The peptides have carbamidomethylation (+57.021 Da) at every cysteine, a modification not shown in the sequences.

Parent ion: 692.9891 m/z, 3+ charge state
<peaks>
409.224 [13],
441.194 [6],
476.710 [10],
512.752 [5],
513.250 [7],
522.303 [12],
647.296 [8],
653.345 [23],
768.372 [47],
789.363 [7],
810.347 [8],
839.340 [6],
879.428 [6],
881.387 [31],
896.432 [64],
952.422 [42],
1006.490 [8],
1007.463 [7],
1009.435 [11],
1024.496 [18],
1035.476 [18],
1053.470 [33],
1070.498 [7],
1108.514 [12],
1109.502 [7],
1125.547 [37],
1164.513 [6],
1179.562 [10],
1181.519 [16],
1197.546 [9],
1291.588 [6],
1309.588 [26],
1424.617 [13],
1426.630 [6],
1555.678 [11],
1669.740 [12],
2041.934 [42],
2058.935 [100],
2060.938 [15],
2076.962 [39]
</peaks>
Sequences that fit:
1) IM(+15.99)RDDYAATQQDMLYAR	99%
PTMs: oxidation on M2
Molecular formula: C87H137N25O30S2
Theoretical neutral mass: 2075.9405 Da
Error: +2.4 ppm
Share of listed intensity explained: 68%
Bond coverage: 9 of 16
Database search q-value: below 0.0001
Measured neutral mass: 2075.945 Da
Assigned peaks:
896.432  y7
768.372  y6
952.422  b8
2076.962  p
1125.547  y9
1053.470  b9
881.387  b7
1309.588  b11
653.345  y5
1024.496  y8
1035.476  b9-H2O
1181.519  b10
409.224  y3
1424.617  b12
522.303  y4
1108.514  y9-NH3
1555.678  b13
476.710  b8++
1179.562  y10-NH3
1006.490  y8-H2O
810.347  b6
1007.463  y8-NH3
1164.513  b10-NH3
1291.588  b11-H2O
441.194  b7++
512.752  y8++

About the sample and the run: The biological material was derived from Phytophthora nicotianae. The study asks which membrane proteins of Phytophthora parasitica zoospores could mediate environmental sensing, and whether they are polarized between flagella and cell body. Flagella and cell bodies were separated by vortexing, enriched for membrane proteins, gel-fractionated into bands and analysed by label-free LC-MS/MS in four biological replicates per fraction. Recorded for this sample: material: zoospore flagella membrane fraction; time: zoospore stage; medium: V8 liquid medium, then 2% water agar for 7 days, zoospores released in water; extract: membrane-enriched (Mem-PER), SDS-PAGE gel band in-gel tryptic digest. The proteins underwent trypsin digestion. Instrument for these spectra: timsTOF Pro.